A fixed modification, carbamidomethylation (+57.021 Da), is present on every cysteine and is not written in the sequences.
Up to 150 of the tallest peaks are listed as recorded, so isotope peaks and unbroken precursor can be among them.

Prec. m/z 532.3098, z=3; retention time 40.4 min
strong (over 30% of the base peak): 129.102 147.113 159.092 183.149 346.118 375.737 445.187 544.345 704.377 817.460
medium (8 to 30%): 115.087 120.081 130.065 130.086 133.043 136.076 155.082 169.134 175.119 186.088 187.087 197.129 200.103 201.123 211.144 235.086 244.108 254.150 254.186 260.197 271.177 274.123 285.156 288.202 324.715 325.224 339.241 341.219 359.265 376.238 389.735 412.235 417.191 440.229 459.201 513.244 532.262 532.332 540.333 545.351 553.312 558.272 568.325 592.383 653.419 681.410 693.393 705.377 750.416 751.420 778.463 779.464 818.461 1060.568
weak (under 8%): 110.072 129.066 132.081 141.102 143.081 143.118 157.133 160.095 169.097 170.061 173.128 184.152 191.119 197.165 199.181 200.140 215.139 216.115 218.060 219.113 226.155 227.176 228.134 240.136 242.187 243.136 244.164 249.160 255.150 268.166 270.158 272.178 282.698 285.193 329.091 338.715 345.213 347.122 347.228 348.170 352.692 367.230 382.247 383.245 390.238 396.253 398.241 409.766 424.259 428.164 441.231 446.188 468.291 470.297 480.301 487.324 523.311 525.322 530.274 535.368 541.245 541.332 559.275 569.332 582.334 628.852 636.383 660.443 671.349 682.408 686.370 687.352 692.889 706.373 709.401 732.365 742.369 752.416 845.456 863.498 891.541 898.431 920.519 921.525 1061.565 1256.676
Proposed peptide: PIKPVGWICGQVLK (confidence 99%)
Modifications: only the fixed ones
Mass error: +0.7 ppm
Intensity explained: 52%
Bonds covered: 11 of 13
Neutral mass: 1593.908 Da
Residues the ladder does not order: P1-I2, P4-V5
Assignments: {"147.113": "y1", "260.197": "y2", "359.265": "y3", "487.324": "y4", "244.164": "y4^2+", "544.345": "y5", "704.377": "y6", "352.692": "y6^2+", "817.460": "y7", "1060.568": "y9", "1256.676": "y11", "628.852": "y11^2+", "692.889": "y12^2+", "211.144": "b2", "339.241": "b3", "592.383": "b6", "778.463": "b7", "389.735": "b7^2+", "891.541": "b8", "129.102": "y1-18", "130.086": "y1-17", "242.187": "y2-18", "470.297": "y4-17", "687.352": "y6-17", "183.149": "a2", "254.150": "internal PVG", "285.156": "internal GQV", "325.224": "internal KPV", "341.219": "internal QVL", "346.118": "internal CGQ", "382.247": "internal KPVG", "398.241": "internal GQVL", "440.229": "internal PVGW", "445.187": "internal CGQV", "459.201": "internal ICGQ", "553.312": "internal PVGWI", "133.043": "imm. C(cam)", "159.092": "imm. W", "160.095": "imm. W 13C", "184.152": "a2 13C", "347.122": "internal CGQ 13C", "390.238": "b7^2+ 13C", "441.231": "internal PVGW 13C", "446.188": "internal CGQV 13C", "545.351": "y5 13C", "705.377": "y6 13C", "779.464": "b7 13C", "818.461": "y7 13C", "1061.565": "y9 13C"}

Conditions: Sample details: run type: standard. Fragmentation: HCD. Material: synthetic peptides.